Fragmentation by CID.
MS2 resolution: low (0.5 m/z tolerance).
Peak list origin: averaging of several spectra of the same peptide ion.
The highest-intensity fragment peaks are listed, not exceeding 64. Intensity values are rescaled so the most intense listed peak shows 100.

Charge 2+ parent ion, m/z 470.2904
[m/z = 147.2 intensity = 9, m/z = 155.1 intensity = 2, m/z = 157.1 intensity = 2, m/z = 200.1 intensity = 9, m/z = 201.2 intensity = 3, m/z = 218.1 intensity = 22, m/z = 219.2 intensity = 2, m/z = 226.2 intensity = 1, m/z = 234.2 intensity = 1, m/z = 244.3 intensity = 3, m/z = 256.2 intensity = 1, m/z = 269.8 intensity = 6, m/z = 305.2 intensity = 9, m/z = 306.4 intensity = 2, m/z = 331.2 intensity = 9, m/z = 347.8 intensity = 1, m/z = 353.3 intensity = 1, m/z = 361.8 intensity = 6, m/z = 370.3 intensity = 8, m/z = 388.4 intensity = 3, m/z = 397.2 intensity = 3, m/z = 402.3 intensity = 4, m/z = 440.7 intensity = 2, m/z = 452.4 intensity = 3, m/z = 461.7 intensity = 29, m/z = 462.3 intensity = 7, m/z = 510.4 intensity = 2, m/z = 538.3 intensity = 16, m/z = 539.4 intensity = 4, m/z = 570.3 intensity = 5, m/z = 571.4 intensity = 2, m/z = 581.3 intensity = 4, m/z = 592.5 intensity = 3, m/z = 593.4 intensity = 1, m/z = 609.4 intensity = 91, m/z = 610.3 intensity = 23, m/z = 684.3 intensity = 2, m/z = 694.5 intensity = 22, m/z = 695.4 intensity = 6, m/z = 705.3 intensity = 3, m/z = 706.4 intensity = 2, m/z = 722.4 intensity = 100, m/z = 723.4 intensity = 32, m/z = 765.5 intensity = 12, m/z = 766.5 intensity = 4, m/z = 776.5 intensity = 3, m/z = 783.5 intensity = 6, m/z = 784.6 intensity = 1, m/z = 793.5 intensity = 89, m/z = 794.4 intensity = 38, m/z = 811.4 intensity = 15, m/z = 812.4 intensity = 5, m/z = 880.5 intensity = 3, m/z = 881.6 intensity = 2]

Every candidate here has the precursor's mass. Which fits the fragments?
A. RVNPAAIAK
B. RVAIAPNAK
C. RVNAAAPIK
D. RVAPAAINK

A = RVNPAAIAK. Totals of matched b and y ions: 19 for A, 10 for B, 8 for C and 6 for D.

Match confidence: confident
Peak identities: 147.2 is y1, 218.1 is y2, 331.2 is y3, 402.3 is y4, 570.3 is y6, 684.3 is y7, 783.5 is y8, 370.3 is b3, 538.3 is b5, 609.4 is b6, 305.2 is b6^2, 722.4 is b7, 793.5 is b8, 200.1 is y2-18, 592.5 is b6-17, 705.3 is b7-17, 776.5 is b8-17, 581.3 is a6, 694.5 is a7, 765.5 is a8 or y8-18, 539.4 is b5 iso1, 571.4 is y6 iso1, 593.4 is b6-17 iso1, 610.3 is b6 iso1, 706.4 is b7-17 iso1, 723.4 is b7 iso1, 784.6 is y8 iso1, 794.4 is b8 iso1